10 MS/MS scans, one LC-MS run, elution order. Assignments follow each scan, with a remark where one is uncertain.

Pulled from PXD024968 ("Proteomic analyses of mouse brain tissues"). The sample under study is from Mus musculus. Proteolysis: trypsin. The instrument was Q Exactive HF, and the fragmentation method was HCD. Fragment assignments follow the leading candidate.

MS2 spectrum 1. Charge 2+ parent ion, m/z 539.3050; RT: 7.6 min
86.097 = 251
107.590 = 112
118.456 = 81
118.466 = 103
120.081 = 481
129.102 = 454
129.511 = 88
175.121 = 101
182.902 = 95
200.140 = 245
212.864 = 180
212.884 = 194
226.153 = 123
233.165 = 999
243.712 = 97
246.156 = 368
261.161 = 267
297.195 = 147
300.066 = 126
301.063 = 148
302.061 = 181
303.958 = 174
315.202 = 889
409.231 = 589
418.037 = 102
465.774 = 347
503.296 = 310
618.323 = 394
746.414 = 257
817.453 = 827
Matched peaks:
175.121 y1 +R
246.156 y2 +A
503.296 y4 +KE
618.323 y5 +D
746.414 y6 +K
817.453 y7 +A
409.231 y7(2+)
465.774 y8(2+) +I
261.161 b2 +FI
233.165 a2
200.140 int. AK
86.097 immonium L/I
120.081 immonium F
Candidate peptides:
  FIAKDKEAR - near certain

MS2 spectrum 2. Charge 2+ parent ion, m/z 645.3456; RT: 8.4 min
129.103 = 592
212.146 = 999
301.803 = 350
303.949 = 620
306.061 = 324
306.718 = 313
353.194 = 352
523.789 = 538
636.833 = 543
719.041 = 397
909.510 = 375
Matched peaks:
909.510 y8
523.789 y9(2+) +H
129.103 y1-18
353.194 a3
636.833 precursor-17(2+)
Candidate peptides:
  KDHGEYKATLK - toss-up

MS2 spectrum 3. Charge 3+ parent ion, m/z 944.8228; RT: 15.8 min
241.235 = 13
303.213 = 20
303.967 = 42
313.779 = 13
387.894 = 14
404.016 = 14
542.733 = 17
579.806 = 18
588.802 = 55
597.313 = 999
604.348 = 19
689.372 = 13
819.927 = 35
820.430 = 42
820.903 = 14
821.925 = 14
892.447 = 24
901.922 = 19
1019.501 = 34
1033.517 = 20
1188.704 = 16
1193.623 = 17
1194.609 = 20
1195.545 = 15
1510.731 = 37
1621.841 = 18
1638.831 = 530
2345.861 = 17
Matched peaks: no ion series assigned
Candidate peptides: no reliable match

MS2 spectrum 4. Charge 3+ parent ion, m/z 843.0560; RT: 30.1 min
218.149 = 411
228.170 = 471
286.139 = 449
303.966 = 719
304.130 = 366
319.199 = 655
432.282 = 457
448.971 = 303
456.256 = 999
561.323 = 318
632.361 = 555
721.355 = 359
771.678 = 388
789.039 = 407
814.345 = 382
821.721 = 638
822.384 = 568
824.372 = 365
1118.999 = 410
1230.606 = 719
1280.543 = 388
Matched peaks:
218.149 y2 +AK
319.199 y3 +T
432.282 y4 +L
561.323 y5 +E
632.361 y6 +A
228.170 b2 +VK
821.721 precursor-64(3+)
Candidate peptides:
  VKEM(ox)TERLEDEEEM(ox)NAELTAK - very likely

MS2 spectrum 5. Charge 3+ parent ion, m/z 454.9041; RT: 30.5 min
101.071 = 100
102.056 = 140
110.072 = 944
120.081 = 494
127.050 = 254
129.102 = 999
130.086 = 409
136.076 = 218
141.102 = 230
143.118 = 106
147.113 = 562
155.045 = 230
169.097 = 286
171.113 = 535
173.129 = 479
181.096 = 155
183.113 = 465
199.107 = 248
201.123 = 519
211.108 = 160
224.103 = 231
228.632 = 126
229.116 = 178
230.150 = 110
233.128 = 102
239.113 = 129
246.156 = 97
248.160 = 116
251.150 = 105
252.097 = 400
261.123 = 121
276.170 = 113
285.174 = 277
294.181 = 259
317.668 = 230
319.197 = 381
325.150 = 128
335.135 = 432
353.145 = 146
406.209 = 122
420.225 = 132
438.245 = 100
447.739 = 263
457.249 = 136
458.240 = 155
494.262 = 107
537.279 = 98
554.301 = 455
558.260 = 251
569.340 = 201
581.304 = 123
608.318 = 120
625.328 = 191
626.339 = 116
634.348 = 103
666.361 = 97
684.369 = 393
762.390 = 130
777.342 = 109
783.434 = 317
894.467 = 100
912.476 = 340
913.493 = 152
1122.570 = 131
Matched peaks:
147.113 y1 +K
248.160 y2 +T
558.260 y4 +YM(ox)
129.102 y1-18
130.086 y1-17
230.150 y2-18
494.262 y4-64
102.056 immonium E
120.081 immonium F
136.076 immonium Y
Candidate peptides:
  LTKEFSVYM(ox)TK - very likely

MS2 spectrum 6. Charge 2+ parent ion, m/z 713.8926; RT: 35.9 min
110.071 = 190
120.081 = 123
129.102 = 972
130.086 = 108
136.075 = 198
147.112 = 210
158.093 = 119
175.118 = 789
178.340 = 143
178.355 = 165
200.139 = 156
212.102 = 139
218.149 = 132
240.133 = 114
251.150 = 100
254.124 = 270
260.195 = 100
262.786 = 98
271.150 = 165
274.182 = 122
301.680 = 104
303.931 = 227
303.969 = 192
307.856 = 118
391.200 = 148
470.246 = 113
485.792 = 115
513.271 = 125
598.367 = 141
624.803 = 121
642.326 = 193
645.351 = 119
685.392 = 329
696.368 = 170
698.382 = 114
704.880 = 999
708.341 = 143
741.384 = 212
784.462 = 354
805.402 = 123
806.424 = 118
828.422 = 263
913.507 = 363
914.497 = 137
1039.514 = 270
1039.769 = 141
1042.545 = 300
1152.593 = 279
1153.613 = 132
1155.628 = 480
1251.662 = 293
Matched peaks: no ion series assigned
Candidate peptides: no confident match

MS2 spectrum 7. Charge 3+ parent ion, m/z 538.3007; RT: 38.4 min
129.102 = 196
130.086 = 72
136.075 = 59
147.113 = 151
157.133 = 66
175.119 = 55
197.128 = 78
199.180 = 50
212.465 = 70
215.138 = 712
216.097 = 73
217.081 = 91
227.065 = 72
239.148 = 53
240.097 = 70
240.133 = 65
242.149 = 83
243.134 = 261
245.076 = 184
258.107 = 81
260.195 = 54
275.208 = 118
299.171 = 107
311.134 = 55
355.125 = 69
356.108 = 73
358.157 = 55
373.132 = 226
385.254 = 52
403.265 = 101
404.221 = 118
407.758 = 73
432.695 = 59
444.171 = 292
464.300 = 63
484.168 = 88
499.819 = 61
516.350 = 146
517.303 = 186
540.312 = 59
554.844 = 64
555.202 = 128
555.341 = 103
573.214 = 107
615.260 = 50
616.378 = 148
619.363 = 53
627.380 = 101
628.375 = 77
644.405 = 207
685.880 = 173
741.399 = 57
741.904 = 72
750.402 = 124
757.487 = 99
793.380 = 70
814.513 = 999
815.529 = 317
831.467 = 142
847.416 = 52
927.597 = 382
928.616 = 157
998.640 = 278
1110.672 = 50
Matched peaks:
147.113 y1 +K
275.208 y2 +K
403.265 y3 +Q
516.350 y4 +L
644.405 y5 +Q
757.487 y6 +I
814.513 y7 +G
407.758 y7(2+)
927.597 y8 +I
464.300 y8(2+)
998.640 y9 +A
499.819 y9(2+)
628.375 y11(2+) +EQ
685.880 y12(2+) +D
750.402 y13(2+) +E
243.134 b2 +IE
358.157 b3 +D
615.260 b5 +EQ
129.102 y1-18
130.086 y1-17
385.254 y3-18
627.380 y5-17
555.341 y10-17(2+)
619.363 y11-18(2+)
741.399 y13-18(2+)
741.904 y13-17(2+)
215.138 a2
217.081 int. ED-28
227.065 int. ED-18
240.097 int. EQ-18
242.149 int. IQ
245.076 int. ED
258.107 int. EQ
299.171 int. GIQ
355.125 int. DEQ-18
373.132 int. DEQ
444.171 int. DEQA
Candidate peptides:
  IEDEQAIGIQLQKK - near certain

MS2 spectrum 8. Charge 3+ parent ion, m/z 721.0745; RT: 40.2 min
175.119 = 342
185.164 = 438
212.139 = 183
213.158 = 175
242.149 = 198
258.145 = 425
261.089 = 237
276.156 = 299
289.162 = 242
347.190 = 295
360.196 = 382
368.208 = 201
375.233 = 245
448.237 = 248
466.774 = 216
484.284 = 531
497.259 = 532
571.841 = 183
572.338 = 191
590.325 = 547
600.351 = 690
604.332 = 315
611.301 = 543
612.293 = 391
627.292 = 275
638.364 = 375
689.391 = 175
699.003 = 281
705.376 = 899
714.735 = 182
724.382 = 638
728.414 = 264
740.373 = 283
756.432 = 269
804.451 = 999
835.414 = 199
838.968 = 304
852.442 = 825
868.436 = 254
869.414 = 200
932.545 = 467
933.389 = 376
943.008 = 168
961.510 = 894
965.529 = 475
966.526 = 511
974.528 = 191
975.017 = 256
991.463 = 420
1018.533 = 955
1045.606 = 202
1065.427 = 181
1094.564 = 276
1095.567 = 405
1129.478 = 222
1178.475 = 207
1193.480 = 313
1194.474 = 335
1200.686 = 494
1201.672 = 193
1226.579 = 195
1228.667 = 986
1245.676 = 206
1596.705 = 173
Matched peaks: no ion series assigned
Candidate peptides: unidentified
Several fragments fit a peptide of similar m/z: VLDRPGPPEGPLKVTGVTAEK [z=3] - b2 213.158, y2 276.156, y3 347.190, y4 448.237, b4 484.284, y6 604.332, b6 638.364, y7 705.376, y8 804.451, y9 932.545, b9 961.510, b10 1018.533, b12 1228.667

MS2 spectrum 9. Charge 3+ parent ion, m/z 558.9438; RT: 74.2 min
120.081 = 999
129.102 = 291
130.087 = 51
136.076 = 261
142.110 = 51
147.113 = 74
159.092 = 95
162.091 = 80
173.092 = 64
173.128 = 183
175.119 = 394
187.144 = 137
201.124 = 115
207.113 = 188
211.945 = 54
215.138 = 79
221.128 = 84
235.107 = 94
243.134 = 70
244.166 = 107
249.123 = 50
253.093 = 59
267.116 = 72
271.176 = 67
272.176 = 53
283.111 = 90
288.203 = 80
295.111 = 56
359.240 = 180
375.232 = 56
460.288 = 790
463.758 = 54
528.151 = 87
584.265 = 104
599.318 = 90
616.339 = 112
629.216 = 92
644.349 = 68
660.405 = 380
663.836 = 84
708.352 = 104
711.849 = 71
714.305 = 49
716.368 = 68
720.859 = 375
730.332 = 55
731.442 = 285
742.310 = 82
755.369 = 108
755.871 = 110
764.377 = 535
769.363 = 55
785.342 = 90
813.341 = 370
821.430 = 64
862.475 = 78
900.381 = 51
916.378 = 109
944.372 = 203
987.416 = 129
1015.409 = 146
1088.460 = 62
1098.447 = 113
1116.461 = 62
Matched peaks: no ion series assigned
Candidate peptides: no peptide assigned

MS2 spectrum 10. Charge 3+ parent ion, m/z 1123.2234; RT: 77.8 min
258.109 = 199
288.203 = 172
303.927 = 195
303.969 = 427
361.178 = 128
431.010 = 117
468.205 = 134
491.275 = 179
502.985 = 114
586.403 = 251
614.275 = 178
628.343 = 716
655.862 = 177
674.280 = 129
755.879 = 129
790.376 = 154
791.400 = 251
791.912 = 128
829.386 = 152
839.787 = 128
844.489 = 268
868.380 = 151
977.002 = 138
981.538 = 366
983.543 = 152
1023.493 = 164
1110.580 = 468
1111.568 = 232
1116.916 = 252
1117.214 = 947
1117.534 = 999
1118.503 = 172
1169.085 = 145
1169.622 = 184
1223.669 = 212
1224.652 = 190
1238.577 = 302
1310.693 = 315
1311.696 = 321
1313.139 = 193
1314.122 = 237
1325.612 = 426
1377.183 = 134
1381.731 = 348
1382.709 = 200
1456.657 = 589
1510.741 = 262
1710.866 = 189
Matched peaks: no ion series assigned
Candidate peptides: unidentified